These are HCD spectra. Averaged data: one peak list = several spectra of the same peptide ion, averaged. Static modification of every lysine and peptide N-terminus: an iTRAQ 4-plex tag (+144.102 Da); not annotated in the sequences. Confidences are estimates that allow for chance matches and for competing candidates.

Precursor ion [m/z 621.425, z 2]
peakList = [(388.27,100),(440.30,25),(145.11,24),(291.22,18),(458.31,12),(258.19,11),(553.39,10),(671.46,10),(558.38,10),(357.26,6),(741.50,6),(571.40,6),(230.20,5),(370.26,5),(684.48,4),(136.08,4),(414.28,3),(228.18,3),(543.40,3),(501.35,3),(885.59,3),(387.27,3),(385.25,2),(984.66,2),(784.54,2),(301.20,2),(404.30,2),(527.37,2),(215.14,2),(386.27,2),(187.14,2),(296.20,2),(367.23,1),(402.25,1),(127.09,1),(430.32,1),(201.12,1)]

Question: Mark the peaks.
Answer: 291.22 y1 | 388.27 y2 | 501.35 y3 | 558.38 y4 | 671.46 y5 | 784.54 y6 | 885.59 y7 | 984.66 y8 | 258.19 b1 | 357.26 b2 | 458.31 b3 | 571.40 b4 | 684.48 b5 | 741.50 b6 | 370.26 y2-H2O | 440.30 b3-H2O | 553.39 b4-H2O | 230.20 a1 | 430.32 a3 | 543.40 a4 | 187.14 internal TI-CO | 201.12 internal VT | 215.14 internal TI | 385.25 internal TILG | 145.11 tag ion

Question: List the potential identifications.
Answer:
#1 IVTILGIPK: firm

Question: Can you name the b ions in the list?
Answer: b1, b2, b3, b4, b5 and b6.

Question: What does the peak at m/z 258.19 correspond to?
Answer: m/z: 258.19 | Ion: b1 | Description: the first residue (I), charge 1+

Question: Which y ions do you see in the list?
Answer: y1, y2, y3, y4, y5, y6, y7 and y8.